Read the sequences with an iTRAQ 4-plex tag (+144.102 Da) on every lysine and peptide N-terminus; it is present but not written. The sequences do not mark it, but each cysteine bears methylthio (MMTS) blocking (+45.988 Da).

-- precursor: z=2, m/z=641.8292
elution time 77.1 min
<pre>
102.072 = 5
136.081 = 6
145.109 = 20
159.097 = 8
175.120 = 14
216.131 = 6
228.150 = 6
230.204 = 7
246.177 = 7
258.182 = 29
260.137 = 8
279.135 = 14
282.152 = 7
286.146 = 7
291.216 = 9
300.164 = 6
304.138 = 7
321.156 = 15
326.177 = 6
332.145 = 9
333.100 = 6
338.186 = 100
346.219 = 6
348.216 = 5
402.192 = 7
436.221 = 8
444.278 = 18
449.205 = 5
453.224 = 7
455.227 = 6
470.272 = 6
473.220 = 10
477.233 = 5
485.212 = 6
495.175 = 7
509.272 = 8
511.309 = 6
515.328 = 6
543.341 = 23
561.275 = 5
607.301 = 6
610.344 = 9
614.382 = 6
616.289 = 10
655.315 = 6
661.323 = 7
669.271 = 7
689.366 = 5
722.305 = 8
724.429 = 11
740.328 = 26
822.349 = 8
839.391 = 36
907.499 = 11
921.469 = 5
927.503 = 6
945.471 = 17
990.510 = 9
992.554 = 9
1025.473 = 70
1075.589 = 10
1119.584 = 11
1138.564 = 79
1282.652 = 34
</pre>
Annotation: y1+ (175.120) | y2+ (338.186) | y5+ (669.271) | y6+ (740.328) | y7+ (839.391) | y8+ (1025.473) | b2+ (444.278) | b3+ (543.341) | b4+ (614.382) | b7+ (945.471) | y2-NH3+ (321.156) | y6-H2O+ (722.305) | y7-NH3+ (822.349) | internal-SEDY (495.175) | whole tag (145.109)
Best match: LWVASEDYR
Est. probability: 99%
Matched intensity: 44%; Bond coverage: 6 of 8; Source protein: Isoleucine--tRNA ligase (ileS, A0A2W1K678); Protein positions: 630-638; Taxon: Acidithiobacillus ferrooxidans; Observed mass: 1281.644 Da; Stretches of unproven order: S5-D7

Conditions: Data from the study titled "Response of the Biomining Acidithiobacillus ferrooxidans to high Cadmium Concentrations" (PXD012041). Sample: Acidithiobacillus ferrooxidans ATCC 53993. Experimental condition: strain: ATCC 53993; material: cells; itraq mix: control (114), adapted to 100 mM CdSO4 (115), 60 min shock in 75 mM CdSO4 (116). The digesting enzyme was trypsin. Acquisition instrument: TripleTOF 5600.